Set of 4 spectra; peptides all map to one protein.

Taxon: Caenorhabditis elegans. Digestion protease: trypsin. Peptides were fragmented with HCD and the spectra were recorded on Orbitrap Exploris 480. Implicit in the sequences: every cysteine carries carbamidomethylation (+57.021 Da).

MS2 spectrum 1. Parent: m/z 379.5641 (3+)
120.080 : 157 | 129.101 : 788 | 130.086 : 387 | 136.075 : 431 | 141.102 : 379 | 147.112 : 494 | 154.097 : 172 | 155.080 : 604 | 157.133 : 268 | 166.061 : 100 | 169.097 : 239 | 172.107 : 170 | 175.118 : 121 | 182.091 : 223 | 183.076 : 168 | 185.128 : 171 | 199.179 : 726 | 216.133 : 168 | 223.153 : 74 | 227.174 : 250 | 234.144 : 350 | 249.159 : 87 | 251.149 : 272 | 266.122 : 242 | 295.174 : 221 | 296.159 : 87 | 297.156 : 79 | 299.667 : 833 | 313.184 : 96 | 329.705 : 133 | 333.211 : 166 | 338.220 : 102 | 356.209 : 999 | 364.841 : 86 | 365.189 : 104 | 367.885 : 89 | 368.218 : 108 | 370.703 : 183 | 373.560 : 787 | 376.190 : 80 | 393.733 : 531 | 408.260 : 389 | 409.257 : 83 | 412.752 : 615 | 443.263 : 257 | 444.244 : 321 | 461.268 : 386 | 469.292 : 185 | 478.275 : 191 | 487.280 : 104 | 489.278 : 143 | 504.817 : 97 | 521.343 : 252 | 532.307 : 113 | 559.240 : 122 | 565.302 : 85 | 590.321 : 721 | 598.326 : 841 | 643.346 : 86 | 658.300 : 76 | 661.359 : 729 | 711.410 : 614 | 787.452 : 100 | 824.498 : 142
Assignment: QALILHQVSK [99%]
Identified fragments:
* 147.112 = y1 +K
* 234.144 = y2 +S
* 333.211 = y3 +V
* 461.268 = y4 +Q
* 598.326 = y5 +H
* 299.667 = y5(2+)
* 711.410 = y6 +L
* 356.209 = y6(2+)
* 824.498 = y7 +I
* 412.752 = y7(2+)
* 469.292 = y8(2+) +L
* 313.184 = b3 +QAL
* 129.101 = y1-18
* 130.086 = y1-17
* 216.133 = y2-18
* 443.263 = y4-18
* 444.244 = y4-17
* 182.091 = b2-18
* 183.076 = b2-17
* 295.174 = b3-18
* 296.159 = b3-17
* 408.260 = b4-18
* 521.343 = b5-18
* 329.705 = b6-18(2+)
* 393.733 = b7-18(2+)
* 487.280 = b9-17(2+)
* 172.107 = a2
* 373.560 = p-18(3+)
* 157.133 = internal-AL-28
* 185.128 = internal-AL
* 199.179 = internal-LI-28
* 223.153 = internal-LH-28
* 227.174 = internal-LI
* 251.149 = internal-LH
* 266.122 = internal-HQ
* 365.189 = internal-HQV
* 478.275 = internal-LHQV

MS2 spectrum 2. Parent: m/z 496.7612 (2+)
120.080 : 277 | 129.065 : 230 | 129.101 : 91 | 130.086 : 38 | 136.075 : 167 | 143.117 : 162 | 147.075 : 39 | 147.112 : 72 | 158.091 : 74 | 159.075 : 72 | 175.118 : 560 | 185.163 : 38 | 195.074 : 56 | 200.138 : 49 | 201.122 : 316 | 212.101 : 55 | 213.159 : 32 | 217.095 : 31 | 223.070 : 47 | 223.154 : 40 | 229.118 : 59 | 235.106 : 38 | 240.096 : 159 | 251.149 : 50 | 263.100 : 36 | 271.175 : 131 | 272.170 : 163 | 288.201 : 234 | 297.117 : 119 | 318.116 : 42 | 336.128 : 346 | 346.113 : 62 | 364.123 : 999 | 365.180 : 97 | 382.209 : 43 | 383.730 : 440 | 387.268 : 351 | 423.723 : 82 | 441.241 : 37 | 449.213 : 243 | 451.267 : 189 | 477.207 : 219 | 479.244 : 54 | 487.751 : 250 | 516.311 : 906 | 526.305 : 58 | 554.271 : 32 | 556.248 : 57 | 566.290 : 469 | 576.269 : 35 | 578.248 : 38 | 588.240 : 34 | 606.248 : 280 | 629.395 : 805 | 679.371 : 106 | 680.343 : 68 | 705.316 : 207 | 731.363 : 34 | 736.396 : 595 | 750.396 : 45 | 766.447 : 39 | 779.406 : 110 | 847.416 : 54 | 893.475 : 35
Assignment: (-17.03)-QDHLEVIR [99%]
Identified fragments:
* 175.118 = y1 +R
* 288.201 = y2 +I
* 387.268 = y3 +V
* 516.311 = y4 +E
* 629.395 = y5 +L
* 766.447 = y6 +H
* 383.730 = y6(2+)
* 441.241 = y7(2+) +D
* 364.123 = b3 +(-17.03)-QDH
* 477.207 = b4 +L
* 606.248 = b5 +E
* 705.316 = b6 +V
* 158.091 = y1-17
* 271.175 = y2-17
* 346.113 = b3-18
* 588.240 = b5-18
* 336.128 = a3
* 449.213 = a4
* 487.751 = p-18(2+)
* 185.163 = internal-VI-28
* 201.122 = internal-EV-28
* 213.159 = internal-VI
* 223.154 = internal-HL-28
* 229.118 = internal-EV
* 251.149 = internal-HL

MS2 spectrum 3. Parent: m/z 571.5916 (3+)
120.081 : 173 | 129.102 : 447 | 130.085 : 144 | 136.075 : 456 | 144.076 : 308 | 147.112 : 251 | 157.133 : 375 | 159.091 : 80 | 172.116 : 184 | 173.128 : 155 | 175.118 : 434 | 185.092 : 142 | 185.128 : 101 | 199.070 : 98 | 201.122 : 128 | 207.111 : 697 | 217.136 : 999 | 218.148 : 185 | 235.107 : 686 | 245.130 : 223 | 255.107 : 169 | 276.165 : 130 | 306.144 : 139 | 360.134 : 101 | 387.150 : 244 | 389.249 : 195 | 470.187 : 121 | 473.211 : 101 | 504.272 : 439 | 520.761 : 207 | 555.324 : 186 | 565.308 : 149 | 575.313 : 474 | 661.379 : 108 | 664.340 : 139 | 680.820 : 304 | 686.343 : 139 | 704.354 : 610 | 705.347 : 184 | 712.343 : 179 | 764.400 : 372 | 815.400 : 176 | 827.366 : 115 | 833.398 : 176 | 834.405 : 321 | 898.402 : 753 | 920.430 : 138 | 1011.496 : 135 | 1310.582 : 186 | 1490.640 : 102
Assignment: AYAPSSDTSEEADLTR [99%]
Identified fragments:
* 175.118 = y1 +R
* 276.165 = y2 +T
* 389.249 = y3 +L
* 504.272 = y4 +D
* 575.313 = y5 +A
* 704.354 = y6 +E
* 833.398 = y7 +E
* 920.430 = y8 +S
* 235.107 = b2 +AY
* 306.144 = b3 +A
* 686.343 = y6-18
* 207.111 = a2
* 387.150 = internal-PSSD
* 136.075 = imm Y

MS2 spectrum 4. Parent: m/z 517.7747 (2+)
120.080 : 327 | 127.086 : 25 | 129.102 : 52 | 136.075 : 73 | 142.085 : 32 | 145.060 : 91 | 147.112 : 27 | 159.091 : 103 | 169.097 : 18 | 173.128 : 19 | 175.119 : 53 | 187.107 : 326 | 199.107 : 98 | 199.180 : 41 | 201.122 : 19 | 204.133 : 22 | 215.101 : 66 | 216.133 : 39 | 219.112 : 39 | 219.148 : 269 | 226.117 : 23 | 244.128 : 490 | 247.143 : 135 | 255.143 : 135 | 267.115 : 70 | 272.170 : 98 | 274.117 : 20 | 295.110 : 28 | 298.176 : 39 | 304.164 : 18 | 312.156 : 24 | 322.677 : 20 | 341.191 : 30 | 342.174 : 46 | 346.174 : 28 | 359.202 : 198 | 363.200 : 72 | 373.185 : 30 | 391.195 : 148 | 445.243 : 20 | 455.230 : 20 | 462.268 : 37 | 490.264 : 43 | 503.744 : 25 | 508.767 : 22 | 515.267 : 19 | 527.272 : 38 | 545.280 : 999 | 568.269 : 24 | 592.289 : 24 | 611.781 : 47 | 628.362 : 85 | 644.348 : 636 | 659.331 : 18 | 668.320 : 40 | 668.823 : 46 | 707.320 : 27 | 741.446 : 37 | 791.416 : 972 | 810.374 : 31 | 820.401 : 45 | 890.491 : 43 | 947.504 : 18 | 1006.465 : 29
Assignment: SGVFVWSPR [99%]
Identified fragments:
* 175.119 = y1 +R
* 272.170 = y2 +P
* 359.202 = y3 +S
* 545.280 = y4 +W
* 644.348 = y5 +V
* 322.677 = y5(2+)
* 791.416 = y6 +F
* 890.491 = y7 +V
* 947.504 = y8 +G
* 145.060 = b2 +SG
* 244.128 = b3 +V
* 391.195 = b4 +F
* 490.264 = b5 +V
* 255.143 = y2-17
* 341.191 = y3-18
* 342.174 = y3-17
* 527.272 = y4-18
* 226.117 = b3-18
* 373.185 = b4-18
* 216.133 = a3
* 363.200 = a4
* 462.268 = a5
* 508.767 = p-18(2+)
* 219.148 = internal-VF-28
* 247.143 = internal-VF
* 274.117 = internal-WS
* 304.164 = internal-GVF
* 120.080 = imm F
* 159.091 = imm W

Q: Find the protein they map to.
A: WD_REPEATS_REGION domain-containing protein (sec-31, G5EFY6).

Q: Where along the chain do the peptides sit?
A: SGVFVWSPR (9-17), AYAPSSDTSEEADLTR (426-441), QDHLEVIR (543-550), QALILHQVSK (700-709).

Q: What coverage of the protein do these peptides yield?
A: 4% (43 of 1083 residues).